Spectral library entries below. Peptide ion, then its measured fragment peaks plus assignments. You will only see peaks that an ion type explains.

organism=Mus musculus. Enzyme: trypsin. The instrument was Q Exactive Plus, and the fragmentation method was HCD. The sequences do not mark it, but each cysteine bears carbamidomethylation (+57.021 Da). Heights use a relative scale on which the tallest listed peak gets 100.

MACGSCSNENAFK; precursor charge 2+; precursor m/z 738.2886
102.055 8 immonium E
104.053 44 immonium M
120.081 43 immonium F
129.102 57 y1-H2O
130.086 32 y1-NH3
133.043 100 immonium C(cam)
147.113 59 y1
175.090 52 a2
203.085 19 b2
294.181 24 y2
305.092 33 internal CGS
363.117 25 b3
365.218 23 y3
479.261 21 y4
608.303 10 y5
628.243 22 y11-H2O++
722.344 30 y6
809.374 55 y7
969.410 41 y8
1056.439 38 y9
1113.460 77 y10
Confidence: 99%

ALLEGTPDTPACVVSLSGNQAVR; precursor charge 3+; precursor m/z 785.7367
169.097 5 internal PA
173.128 8 internal SL-CO
175.119 19 y1
185.128 21 b2
201.123 6 internal SL
213.086 8 internal PD
215.139 15 internal LE-CO
225.123 9 internal LE-H2O
243.133 12 internal LE
258.145 7 internal LSG
274.187 7 y2
298.212 10 b3
314.135 12 internal TPD
329.125 8 internal PAC
345.225 5 y3
428.196 9 internal PACV
482.223 8 internal PDTPA
527.264 8 internal PACVV
567.311 13 b6-H2O
585.324 18 b6
587.326 10 y5
644.346 63 y6
714.345 8 y7-NH3
731.378 99 y7
844.462 33 y8
880.441 13 b9-H2O
898.451 12 b9
913.477 46 y9-H2O
931.494 100 y9
1030.562 47 y10
1048.527 5 b11-H2O
1066.537 6 b11
1129.636 10 y11
1208.560 6 b12-H2O
1226.574 8 b12
1289.662 7 y12
1457.748 10 y14
Confidence: 99%